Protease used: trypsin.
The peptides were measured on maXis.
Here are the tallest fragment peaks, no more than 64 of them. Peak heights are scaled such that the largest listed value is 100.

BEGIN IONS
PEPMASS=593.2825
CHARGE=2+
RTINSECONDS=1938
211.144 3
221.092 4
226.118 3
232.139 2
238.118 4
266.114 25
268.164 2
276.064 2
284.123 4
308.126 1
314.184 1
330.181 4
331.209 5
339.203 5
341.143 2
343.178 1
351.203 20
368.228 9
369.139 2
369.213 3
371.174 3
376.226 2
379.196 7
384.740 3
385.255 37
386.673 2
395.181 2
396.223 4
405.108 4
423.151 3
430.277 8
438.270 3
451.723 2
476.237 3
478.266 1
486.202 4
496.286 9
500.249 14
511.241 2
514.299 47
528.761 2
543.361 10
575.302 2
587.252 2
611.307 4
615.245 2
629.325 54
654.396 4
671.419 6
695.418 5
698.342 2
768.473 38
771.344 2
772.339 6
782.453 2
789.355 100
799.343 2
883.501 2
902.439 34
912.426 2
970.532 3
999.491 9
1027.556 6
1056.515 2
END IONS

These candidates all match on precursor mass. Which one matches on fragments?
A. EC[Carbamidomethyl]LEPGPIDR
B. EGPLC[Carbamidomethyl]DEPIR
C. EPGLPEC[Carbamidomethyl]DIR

The peptide is EGPLC[Carbamidomethyl]DEPIR (B). b and y ions matched to peaks: 2 for A, 12 for B and 7 for C.

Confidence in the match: 99%
What each peak is: 789.355 = y_6, 629.325 = y_5, 514.299 = y_4, 385.255 = y_3, 902.439 = y_7, 266.114 = b_3-H2O, 500.249 = y_8^2+, 368.228 = y_3-NH3, 999.491 = y_8, 496.286 = y_4-H2O, 379.196 = b_4-H2O, 405.108 = internal-C[Carbamidomethyl]DE, 284.123 = b_3, 486.202 = internal-PLC[Carbamidomethyl]D, 371.174 = internal-PLC[Carbamidomethyl], 211.144 = internal-PL, 276.064 = internal-C[Carbamidomethyl]D, 615.245 = internal-PLC[Carbamidomethyl]DE, 771.344 = y_6-H2O, 528.761 = y_9^2+, 1056.515 = y_9, 395.181 = y_6^2+, 451.723 = y_7^2+, 268.164 = internal-GPL